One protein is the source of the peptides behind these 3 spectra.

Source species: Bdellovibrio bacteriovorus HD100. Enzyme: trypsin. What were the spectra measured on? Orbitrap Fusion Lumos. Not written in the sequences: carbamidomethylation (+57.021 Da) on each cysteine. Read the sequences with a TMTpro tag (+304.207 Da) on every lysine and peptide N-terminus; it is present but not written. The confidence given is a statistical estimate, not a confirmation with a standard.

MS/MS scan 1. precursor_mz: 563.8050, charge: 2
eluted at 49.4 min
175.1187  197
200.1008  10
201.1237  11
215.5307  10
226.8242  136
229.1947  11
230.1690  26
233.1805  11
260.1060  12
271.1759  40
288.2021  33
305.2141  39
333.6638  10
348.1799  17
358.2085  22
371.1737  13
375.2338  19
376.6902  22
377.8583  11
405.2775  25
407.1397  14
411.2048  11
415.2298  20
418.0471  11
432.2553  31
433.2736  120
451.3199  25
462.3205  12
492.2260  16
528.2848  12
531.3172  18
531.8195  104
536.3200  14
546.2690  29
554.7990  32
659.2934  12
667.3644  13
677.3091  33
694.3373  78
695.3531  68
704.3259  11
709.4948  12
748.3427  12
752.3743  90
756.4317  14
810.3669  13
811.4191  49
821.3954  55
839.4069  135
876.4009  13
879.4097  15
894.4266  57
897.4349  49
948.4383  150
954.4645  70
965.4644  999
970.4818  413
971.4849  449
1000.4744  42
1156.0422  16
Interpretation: QMMGSLR
Confidence in the match: confident, 99%
Alternatives: -
Fragment assignments:
175.1187  y(1)+
288.2021  y(2)+
375.2338  y(3)+
432.2553  y(4)+
694.3373  y(6)+
433.2736  b(1)+
695.3531  b(3)+
752.3743  b(4)+
839.4069  b(5)+
271.1759  y(2)-NH3+
358.2085  y(3)-NH3+
415.2298  y(4)-NH3+
546.2690  y(5)-NH3+
677.3091  y(6)-NH3+
821.3954  b(5)-H2O+
405.2775  a(1)+
536.3200  a(2)+
667.3644  a(3)+
554.7990  parent-H2O++
407.1397  internal-MMGS
305.2141  tag ion

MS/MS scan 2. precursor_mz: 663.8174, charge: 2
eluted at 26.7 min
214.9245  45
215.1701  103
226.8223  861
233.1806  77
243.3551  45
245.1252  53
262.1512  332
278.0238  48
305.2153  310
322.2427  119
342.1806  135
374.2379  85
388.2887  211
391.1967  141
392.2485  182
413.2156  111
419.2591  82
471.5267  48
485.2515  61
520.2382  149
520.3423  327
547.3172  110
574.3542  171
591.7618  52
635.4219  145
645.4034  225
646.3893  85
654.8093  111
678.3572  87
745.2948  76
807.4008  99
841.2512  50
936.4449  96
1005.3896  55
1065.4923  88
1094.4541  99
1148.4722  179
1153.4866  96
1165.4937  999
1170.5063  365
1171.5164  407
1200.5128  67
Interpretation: NQMEEESR
Confidence in the match: confident, 99%
Alternatives: -
Fragment assignments:
262.1512  y(2)+
391.1967  y(3)+
520.2382  y(4)+
419.2591  b(1)+
547.3172  b(2)+
678.3572  b(3)+
807.4008  b(4)+
936.4449  b(5)+
1065.4923  b(6)+
245.1252  y(2)-NH3+
654.8093  parent-H2O++
305.2153  tag ion

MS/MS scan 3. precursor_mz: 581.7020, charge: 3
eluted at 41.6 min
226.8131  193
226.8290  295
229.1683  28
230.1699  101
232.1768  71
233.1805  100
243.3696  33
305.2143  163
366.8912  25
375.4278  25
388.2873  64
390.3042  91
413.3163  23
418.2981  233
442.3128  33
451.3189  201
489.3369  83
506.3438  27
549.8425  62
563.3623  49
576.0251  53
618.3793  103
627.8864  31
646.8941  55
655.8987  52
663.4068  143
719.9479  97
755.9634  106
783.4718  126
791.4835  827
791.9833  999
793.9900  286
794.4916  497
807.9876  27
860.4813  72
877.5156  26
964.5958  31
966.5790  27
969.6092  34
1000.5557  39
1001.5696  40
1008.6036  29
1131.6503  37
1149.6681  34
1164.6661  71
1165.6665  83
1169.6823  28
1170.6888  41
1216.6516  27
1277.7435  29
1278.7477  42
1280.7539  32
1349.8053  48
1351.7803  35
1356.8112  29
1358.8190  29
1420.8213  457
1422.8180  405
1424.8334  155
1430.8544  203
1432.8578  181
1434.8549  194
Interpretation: IAENQKK
Confidence in the match: confident, 99%
Alternatives: -
Fragment assignments:
451.3189  y(1)+
442.3128  y(2)++
506.3438  y(3)++
563.3623  y(4)++
627.8864  y(5)++
663.4068  y(6)++
418.2981  b(1)+
489.3369  b(2)+
618.3793  b(3)+
860.4813  b(5)+
646.8941  b(6)++
390.3042  a(1)+
576.0251  parent-NH3+++
305.2143  tag ion

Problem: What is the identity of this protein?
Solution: Ribonuclease Y 2 (rny2, Q6ML54).

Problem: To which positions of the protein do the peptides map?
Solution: NQMEEESR (163-170), IAENQKK (290-296), QMMGSLR (324-330).

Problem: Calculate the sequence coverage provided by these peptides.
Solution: They account for 22 of the protein's 527 residues (4%).